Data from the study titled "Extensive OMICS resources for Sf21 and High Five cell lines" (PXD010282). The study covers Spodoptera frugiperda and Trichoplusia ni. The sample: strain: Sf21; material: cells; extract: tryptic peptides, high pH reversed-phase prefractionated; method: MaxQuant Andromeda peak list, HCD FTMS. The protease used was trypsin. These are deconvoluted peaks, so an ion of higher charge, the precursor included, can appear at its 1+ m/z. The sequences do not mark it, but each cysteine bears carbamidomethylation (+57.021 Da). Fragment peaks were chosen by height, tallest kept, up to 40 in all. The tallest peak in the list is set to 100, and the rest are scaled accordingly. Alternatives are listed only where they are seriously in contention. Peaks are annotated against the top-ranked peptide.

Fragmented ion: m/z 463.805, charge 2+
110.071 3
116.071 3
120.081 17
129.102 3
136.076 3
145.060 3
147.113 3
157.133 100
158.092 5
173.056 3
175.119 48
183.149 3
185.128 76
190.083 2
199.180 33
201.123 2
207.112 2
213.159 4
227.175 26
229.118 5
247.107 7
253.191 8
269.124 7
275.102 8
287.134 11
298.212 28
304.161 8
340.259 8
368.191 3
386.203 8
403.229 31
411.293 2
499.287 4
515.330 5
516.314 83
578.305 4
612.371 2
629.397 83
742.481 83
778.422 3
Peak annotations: 175.119: y1 +R | 304.161: y2 +E | 403.229: y3 +V | 516.314: y4 +L | 629.397: y5 +L | 742.481: y6 +L | 185.128: b2 +AL | 298.212: b3 +L | 411.293: b4 +L | 158.092: y1-NH3 | 287.134: y2-NH3 | 386.203: y3-NH3 | 499.287: y4-NH3 | 612.371: y5-NH3 | 157.133: a2 | 199.180: int. LL-CO | 201.123: int. VE-CO | 213.159: int. LV | 227.175: int. LL | 229.118: int. VE | 340.259: int. LLL
Likeliest peptide: ALLLLVER
ID confidence: 0.99
Calculated monoisotopic mass: 925.5961 Da
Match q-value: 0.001
Measured neutral mass: 925.595 Da